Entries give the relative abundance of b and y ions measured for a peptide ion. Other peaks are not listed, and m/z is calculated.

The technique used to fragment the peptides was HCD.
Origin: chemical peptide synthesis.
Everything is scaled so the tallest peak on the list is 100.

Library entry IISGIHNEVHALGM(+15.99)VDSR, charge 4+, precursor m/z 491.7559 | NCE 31
175.119 6 y1+
227.175 17 b2+
262.151 100 y2+
377.178 9 y3+
397.197 2 y7++
476.246 11 y4+
494.237 40 y13+++
501.245 11 y9++
531.932 7 y14+++
550.779 6 y10++
550.796 6 b10++
550.939 11 y15+++
579.949 76 y16+++
586.315 6 b11++
617.644 28 y17+++
623.282 4 y5+
672.322 19 y12++
680.303 41 y6+
740.852 27 y13++
793.387 30 y7+
825.904 7 y15++
864.424 23 y8+
869.420 14 y16++
1001.483 8 y9+

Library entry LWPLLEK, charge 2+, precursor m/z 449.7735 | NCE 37
147.113 38 y1+
276.155 42 y2+
300.171 16 b2+
389.239 77 y3+
397.223 4 b3+
502.324 28 y4+
510.307 1 b4+
599.376 100 y5+
785.456 5 y6+

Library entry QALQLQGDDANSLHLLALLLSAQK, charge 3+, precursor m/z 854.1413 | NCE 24
147.113 4 y1+
200.103 28 b2+
275.171 4 y2+
313.187 49 b3+
330.208 3 y6++
346.208 5 y3+
433.241 13 y4+
441.246 21 b4+
546.325 8 y5+
554.330 18 b5+
603.882 10 y11++
659.409 7 y6+
660.424 3 y12++
682.388 9 b6+
703.940 3 y13++
739.410 2 b7+
746.363 5 b14++
760.962 4 y14++
772.493 6 y7+
796.480 9 y15++
802.905 5 b15++
843.530 10 y8+
853.994 13 y16++
859.447 3 b16++
894.966 2 b17++
911.507 9 y17++
940.018 100 y18++
951.508 2 b18++
956.614 10 y9+
969.464 1 b9+
1004.047 54 y19++
1008.050 2 b19++
1040.501 1 b10+
1060.589 58 y20++
1064.592 1 b20++
1069.698 7 y10+
1108.108 2 b21++
1124.618 21 y21++
1181.160 17 y22++
1206.757 4 y11+
1216.679 3 y23++
1241.576 1 b12+
1319.841 1 y12+
1354.660 1 b13+
1406.873 1 y13+
1520.916 1 y14+

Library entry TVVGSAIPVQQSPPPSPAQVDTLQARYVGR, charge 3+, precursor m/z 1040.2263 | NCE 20
175.119 1 y1+
201.123 4 b2+
515.282 10 b6+
628.366 13 b7+
787.426 3 y14++
927.995 3 y17++
976.521 35 y18++
1020.037 10 y19++
1080.605 2 b11+
1084.066 5 y20++
1148.096 5 y21++
1167.637 4 b12+
1197.630 2 y22++
1246.156 100 y23++
1302.698 8 y24++
1338.217 3 y25++
1381.733 2 y26++
1410.244 7 y27++
1459.778 6 y28++
1472.780 1 b29++

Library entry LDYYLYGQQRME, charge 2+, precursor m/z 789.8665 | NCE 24
148.060 1 y1+
229.118 9 b2+
279.101 7 y2+
392.182 35 b3+
435.202 11 y3+
456.206 1 y7++
512.748 4 y8++
555.245 33 b4+
563.261 14 y4+
594.279 4 y9++
650.820 9 b10++
668.329 22 b5+
675.811 11 y10++
691.319 11 y5+
716.340 1 b11++
733.324 1 y11++
748.341 84 y6+
831.392 10 b6+
888.414 2 b7+
911.404 100 y7+
1016.472 2 b8+
1024.488 47 y8+
1144.531 1 b9+
1187.551 19 y9+
1300.632 4 b10+
1350.615 5 y10+
1431.673 1 b11+
1465.642 2 y11+